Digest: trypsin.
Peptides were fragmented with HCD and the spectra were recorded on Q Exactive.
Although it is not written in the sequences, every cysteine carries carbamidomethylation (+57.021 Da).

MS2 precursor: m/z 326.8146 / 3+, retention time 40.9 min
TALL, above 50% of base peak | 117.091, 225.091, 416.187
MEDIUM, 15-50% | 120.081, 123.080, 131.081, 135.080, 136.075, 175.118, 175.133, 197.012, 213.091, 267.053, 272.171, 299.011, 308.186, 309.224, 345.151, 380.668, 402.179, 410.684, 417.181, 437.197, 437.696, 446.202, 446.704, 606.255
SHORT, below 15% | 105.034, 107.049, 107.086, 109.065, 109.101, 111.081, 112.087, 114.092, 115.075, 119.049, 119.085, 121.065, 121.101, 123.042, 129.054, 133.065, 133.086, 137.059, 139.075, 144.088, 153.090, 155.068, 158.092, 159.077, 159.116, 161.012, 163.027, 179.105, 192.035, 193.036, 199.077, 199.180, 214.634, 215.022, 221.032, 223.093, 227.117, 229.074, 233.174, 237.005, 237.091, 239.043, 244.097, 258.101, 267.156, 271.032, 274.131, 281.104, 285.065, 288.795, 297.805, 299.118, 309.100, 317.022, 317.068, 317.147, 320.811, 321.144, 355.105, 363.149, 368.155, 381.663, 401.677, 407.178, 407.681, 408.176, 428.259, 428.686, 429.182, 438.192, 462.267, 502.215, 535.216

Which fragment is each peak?
ion	m/z
y1	175.118
y8^2+i	446.704
y8^2	446.202
a2	131.081
y8-H2O^2+i	437.696
y8-H2O^2	437.197
y7^2	410.684
b4	402.179
y7-H2O^2	401.677
Imm-R-NH3	112.087
y8^3	297.805
parent-H2O^3+i	321.144
y1-NH3	158.092
parent-H2O^3	320.811
b2	159.077

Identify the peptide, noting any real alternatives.
SAWGEADSR
Certainty: 90%